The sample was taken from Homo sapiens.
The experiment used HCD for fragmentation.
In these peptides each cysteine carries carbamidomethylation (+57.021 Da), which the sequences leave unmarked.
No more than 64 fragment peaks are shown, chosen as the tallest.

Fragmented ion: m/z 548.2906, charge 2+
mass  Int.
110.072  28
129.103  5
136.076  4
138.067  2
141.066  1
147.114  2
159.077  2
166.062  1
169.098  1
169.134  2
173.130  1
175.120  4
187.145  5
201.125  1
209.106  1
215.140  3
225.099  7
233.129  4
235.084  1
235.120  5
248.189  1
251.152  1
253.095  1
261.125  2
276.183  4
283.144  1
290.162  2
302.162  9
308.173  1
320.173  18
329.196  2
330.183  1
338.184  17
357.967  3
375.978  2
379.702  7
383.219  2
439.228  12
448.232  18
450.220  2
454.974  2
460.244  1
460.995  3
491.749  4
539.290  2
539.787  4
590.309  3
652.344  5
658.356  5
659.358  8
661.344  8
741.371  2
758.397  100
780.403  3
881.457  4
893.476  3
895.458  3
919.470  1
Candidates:
1. LSHPANFGPR (99%)
Mods: none; Monoisotopic mass: 1094.5621 Da; Bonds covered: 7 of 9; Protein: Small ribosomal subunit protein mS25 (MRPS25, P82663); Residues: 123-132; Observed mass: 1094.567 Da
Peak assignments:
758.397  y7
110.072  immonium H
448.232  y8^2
320.173  b3-18
338.184  b3
661.344  y6
225.099  internal-SH
379.702  y7^2
235.120  internal-HP
491.749  y9^2
175.120  y1
590.309  y5
895.458  y8
539.290  p-18^2
741.371  y7-17
329.196  y3
201.125  b2
169.098  internal-PA
173.130  a2
283.144  internal-PAN